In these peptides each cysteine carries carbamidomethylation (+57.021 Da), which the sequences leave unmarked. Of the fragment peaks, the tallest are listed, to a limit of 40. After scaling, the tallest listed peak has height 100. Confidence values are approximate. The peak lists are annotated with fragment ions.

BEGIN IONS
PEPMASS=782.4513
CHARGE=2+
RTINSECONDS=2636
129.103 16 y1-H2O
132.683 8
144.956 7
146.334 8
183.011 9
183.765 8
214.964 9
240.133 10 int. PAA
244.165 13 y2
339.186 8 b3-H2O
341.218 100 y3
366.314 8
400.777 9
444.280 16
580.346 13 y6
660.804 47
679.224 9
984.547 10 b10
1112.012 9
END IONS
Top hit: KPMSLASGLVPAAPPK - 0.60 or something unlisted - 0.40
Precursor neutral mass: 1562.888 Da

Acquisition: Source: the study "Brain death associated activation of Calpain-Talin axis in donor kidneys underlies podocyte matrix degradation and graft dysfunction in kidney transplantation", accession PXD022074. The analysed material came from Homo sapiens. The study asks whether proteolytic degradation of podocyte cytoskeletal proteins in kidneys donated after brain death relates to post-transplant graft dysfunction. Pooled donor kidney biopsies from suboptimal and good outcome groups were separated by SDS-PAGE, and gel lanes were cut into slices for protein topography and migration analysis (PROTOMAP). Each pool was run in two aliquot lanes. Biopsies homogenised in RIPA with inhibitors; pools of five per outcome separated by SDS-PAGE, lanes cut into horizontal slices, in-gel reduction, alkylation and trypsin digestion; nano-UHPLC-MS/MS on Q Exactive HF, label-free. Experimental condition: run type: fraction series; material: kidney cortex biopsy, pooled; fraction: gel slice 05. The peptides result from digestion with trypsin. Tandem mass spectra were obtained on Q Exactive HF.